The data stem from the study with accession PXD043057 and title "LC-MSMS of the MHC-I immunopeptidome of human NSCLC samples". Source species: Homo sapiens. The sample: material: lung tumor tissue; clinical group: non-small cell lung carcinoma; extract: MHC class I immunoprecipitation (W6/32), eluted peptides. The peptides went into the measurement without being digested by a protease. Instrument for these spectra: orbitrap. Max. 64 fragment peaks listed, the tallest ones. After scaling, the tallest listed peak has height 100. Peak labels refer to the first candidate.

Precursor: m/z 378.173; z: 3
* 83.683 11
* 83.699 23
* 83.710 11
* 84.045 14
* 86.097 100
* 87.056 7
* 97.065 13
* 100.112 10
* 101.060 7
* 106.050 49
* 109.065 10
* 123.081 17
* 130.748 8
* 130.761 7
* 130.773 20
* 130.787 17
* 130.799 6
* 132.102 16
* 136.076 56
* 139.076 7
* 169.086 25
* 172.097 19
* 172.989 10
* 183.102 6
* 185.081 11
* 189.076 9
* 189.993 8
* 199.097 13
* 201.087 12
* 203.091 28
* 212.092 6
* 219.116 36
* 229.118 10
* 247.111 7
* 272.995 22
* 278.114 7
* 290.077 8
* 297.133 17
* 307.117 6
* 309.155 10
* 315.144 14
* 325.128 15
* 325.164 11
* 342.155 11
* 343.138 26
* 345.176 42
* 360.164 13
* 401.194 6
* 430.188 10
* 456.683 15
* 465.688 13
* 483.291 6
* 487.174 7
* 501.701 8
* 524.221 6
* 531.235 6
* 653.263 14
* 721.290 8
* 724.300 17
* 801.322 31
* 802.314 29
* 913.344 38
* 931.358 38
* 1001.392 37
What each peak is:
- 132.102: y1+
- 531.235: y8++
- 201.087: b2+
- 724.300: b6+
- 229.118: y2-NH3+
- 524.221: internal DDRH
- 84.045: immonium E-H2O
- 86.097: immonium L/I
- 87.056: immonium N
- 136.076: immonium Y
ID: AEDDRHYNI
Certainty: 0.95
Other candidates: -
Modified residues: none
Elemental formula: C47H69N15O18
Monoisotopic mass: 1131.4945 Da
Matched intensity: 22%
Bonds covered: 4 of 8
From protein: Ubiquitin thioesterase otulin (OTULIN, Q96BN8)
Protein's organism: Homo sapiens